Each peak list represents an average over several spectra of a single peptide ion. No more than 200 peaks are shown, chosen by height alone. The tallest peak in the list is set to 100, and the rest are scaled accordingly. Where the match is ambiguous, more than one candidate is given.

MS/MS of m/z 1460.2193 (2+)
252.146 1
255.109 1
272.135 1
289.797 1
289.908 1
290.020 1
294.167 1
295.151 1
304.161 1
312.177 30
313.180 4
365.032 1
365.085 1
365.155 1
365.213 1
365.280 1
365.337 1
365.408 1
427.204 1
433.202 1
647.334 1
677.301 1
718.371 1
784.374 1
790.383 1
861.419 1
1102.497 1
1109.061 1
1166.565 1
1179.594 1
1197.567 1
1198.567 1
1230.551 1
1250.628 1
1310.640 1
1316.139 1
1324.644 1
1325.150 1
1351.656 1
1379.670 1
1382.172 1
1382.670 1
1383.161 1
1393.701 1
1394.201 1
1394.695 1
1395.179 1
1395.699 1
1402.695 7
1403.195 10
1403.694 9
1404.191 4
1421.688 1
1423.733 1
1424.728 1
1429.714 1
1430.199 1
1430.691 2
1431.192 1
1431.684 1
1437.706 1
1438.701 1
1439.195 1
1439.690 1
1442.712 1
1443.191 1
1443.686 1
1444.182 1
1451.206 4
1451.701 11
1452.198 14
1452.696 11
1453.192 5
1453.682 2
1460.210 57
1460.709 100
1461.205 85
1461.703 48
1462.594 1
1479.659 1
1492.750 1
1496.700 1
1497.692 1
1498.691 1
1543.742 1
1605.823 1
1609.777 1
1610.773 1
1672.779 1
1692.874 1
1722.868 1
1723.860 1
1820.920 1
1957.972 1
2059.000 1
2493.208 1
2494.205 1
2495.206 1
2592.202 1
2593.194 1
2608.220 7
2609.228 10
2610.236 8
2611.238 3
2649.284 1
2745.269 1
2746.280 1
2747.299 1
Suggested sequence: DRPMAVNGQVEILPMMYLALSYDHR (0.99)
Chemical formula: C128H203N35O37S3 | Cleavages seen: 12 of 24 | Organism: Escherichia coli | Stretches of unproven order: P3-N7, G8-E11, P14-L18, S21-Y22
Fragment matches: 255.109 b(2)-NH3 | 272.135 b(2) | 294.167 y(2)-H2O | 295.151 y(2)-NH3 | 312.177 y(2) | 313.180 y(2) isotope | 427.204 y(3) | 677.301 y(5) | 784.374 b(7) | 790.383 y(6) | 861.419 y(7) | 1166.565 y(20)-NH3²⁺ | 1197.567 b(11) | 1198.567 b(11) isotope | 1310.640 b(12) | 1316.139 y(23)-NH3²⁺ | 1324.644 y(23)²⁺ | 1325.150 y(23)²⁺ isotope | 1393.701 y(24)-H2O²⁺ | 1394.201 y(24)-NH3²⁺ | 1394.695 y(24)-NH3²⁺ isotope | 1395.179 y(24)-NH3²⁺ 2nd isotope | 1395.699 y(24)-NH3²⁺ 3rd isotope | 1402.695 y(24)²⁺ | 1403.195 y(24)²⁺ isotope | 1403.694 y(24)²⁺ 2nd isotope | 1404.191 y(24)²⁺ 3rd isotope | 1423.733 b(13) | 1424.728 b(13) isotope | 1451.206 parent-H2O²⁺ | 1451.701 parent-NH3²⁺ | 1452.198 parent-NH3²⁺ isotope | 1452.696 parent-NH3²⁺ 2nd isotope | 1453.192 parent-NH3²⁺ 3rd isotope | 1460.210 parent²⁺ | 1460.709 parent²⁺ isotope | 1461.205 parent²⁺ 2nd isotope | 1461.703 parent²⁺ 3rd isotope | 1479.659 y(12)-NH3 | 1496.700 y(12) | 1497.692 y(12) isotope | 1498.691 y(12) 2nd isotope | 1609.777 y(13) | 1610.773 y(13) isotope | 1722.868 y(14) | 1723.860 y(14) isotope | 2059.000 b(18) | 2493.208 b(22) | 2494.205 b(22) isotope | 2495.206 b(22) 2nd isotope | 2608.220 b(23) | 2609.228 b(23) isotope | 2610.236 b(23) 2nd isotope | 2611.238 b(23) 3rd isotope | 2745.269 b(24) | 2746.280 b(24) isotope | 2747.299 b(24) 2nd isotope

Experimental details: The sample derives from Escherichia coli. The fragments were produced by HCD.